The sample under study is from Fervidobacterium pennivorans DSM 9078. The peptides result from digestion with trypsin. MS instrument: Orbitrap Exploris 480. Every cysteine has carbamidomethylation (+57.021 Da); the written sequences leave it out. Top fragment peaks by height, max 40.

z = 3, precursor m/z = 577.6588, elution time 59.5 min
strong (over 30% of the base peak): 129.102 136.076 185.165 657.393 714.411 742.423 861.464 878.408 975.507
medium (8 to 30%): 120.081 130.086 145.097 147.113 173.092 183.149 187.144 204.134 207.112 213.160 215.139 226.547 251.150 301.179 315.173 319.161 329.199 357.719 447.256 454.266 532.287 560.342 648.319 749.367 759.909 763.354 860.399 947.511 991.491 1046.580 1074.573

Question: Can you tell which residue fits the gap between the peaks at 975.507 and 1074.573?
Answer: The residue matching the gap of 99.066 is valine (V), residue mass 99.068.

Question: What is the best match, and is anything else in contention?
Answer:
* VIMRVDFNVPLKDGK (confidence 99%)

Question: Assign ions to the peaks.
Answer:
m/z 120.081: immonium F
m/z 129.102: y1-H2O+
m/z 130.086: y1-NH3+
m/z 147.113: y1+
m/z 185.165: a2+
m/z 204.134: y2+
m/z 213.160: b2+
m/z 319.161: y3+
m/z 329.199: y6++
m/z 447.256: y4+
m/z 454.266: int PLKD
m/z 560.342: y5+
m/z 657.393: y6+
m/z 759.909: y13++
m/z 861.464: b7+
m/z 947.511: a8+
m/z 975.507: b8+
m/z 1046.580: a9+
m/z 1074.573: b9+